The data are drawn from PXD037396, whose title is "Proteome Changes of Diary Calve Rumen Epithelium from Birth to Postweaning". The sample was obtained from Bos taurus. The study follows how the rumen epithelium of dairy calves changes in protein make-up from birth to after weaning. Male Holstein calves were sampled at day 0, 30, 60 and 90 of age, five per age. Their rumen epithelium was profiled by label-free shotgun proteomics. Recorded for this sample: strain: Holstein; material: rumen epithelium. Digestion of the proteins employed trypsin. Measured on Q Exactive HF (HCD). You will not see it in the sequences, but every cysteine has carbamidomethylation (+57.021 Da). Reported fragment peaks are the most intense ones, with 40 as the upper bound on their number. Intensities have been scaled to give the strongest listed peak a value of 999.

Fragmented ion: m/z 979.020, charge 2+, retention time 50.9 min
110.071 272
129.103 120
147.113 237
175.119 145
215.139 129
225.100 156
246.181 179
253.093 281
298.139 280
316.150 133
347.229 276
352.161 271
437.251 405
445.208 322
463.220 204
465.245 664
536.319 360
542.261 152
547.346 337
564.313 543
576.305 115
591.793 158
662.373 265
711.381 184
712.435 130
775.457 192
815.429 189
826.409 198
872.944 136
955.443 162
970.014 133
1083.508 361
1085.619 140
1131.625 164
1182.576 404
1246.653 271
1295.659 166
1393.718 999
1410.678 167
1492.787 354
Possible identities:
1. LVDHVFDEQVIDSLTVK (0.99)
Intensity explained: 90%; Organism: Bos taurus; Observed mass: 1956.025 Da
Annotated peaks: y1 = 147.113; y2 = 246.181; y3 = 347.229; y5 = 547.346; y6 = 662.373; y7 = 775.457; y10 = 1131.625; y11 = 1246.653; y12 = 1393.718; y13 = 1492.787; y14++ = 815.429; y15++ = 872.944; b4 = 465.245; b5 = 564.313; b6 = 711.381; b7 = 826.409; b8 = 955.443; b9 = 1083.508; b9++ = 542.261; b10 = 1182.576; b10++ = 591.793; b11 = 1295.659; b12 = 1410.678; y1-H2O = 129.103; a4 = 437.251; a5 = 536.319; prec-H2O++ = 970.014; internal-LT = 215.139; internal-DH-CO = 225.100; internal-DH = 253.093; internal-IDS-H2O = 298.139; internal-IDS = 316.150; internal-VDH = 352.161; immonium H = 110.071